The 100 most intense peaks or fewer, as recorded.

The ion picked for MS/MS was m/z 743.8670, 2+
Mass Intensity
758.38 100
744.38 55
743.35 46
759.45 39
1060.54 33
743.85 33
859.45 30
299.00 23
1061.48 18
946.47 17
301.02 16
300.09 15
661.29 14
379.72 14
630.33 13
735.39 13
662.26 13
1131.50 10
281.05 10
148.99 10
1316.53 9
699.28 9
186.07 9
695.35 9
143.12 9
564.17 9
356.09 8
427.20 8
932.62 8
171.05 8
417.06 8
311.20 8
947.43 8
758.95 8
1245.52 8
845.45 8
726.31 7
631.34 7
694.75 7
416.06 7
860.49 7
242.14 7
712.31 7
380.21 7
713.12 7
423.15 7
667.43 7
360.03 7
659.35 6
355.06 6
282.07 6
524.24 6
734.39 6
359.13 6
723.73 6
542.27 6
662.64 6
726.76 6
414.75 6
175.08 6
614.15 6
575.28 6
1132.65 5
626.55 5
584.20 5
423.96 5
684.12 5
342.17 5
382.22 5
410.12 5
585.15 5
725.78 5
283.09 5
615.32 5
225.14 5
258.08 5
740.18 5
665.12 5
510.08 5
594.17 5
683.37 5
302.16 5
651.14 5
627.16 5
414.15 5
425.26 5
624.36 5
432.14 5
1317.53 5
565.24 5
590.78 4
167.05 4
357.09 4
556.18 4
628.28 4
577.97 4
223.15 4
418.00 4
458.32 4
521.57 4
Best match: AVANANSTPPPYER
Probability: 99%
PTMs: none | Chemical formula: C64H99N19O22 | Calculated monoisotopic mass: 1485.7212 Da | Matched intensity: 34% | Bond coverage: 10 of 13 | Observed mass: 1485.719 Da
Fragment matches:
758.38 → y_6
1060.54 → y_9
859.45 → y_7
1061.48 → y_9 M+1
946.47 → y_8
661.29 → y_5
1131.50 → y_10
1316.53 → y_12
143.12 → a_2
564.17 → y_4
356.09 → b_4
427.20 → b_5
171.05 → b_2
947.43 → y_8 M+1
1245.52 → y_11
860.49 → y_7 M+1
242.14 → b_3
712.31 → b_8-NH3
524.24 → b_6-NH3
175.08 → y_1
1132.65 → y_10 M+1
410.12 → b_5-NH3
1317.53 → y_12 M+1

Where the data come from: Sample from Homo sapiens. Experimental condition: clinical group: ovarian surgery patients. The peptides come from proteins digested with trypsin. Mass spectrometer: Orbitrap Eclipse. Fragmentation method: HCD. Fragment masses are of low resolution, good to about 0.5 m/z.